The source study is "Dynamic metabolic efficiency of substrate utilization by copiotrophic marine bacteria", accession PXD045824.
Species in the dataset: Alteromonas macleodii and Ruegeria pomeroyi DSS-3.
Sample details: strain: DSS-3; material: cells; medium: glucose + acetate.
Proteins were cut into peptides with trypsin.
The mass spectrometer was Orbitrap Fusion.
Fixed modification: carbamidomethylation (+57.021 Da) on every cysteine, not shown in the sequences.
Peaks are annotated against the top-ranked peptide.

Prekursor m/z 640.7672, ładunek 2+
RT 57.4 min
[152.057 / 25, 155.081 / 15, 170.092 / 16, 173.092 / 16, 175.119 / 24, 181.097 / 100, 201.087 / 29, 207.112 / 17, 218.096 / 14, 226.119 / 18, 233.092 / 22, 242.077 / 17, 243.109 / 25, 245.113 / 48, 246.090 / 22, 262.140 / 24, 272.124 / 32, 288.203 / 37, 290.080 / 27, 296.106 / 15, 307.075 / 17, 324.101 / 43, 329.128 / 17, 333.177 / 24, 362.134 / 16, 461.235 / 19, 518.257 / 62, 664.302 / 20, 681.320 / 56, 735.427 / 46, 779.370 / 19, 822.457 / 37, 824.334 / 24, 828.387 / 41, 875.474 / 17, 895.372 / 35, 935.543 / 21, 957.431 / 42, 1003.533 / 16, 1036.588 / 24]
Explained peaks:
- 245.113: y2-NH3
- 262.140: y2
- 296.106: a2
- 324.101: b2
- 333.177: y3
- 461.235: y5
- 518.257: y6
- 681.320: y7
- 828.387: y8
- 957.431: y9
Interpretation: YCEFYGGAADK, 0.99
PTMs: only the fixed ones
Error: +1.5 ppm
Share of listed intensity explained: 33%
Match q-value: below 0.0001
Source protein: Aldehyde dehydrogenase family protein (SPO0097, Q5LWQ0)
Neutral mass: 1279.520 Da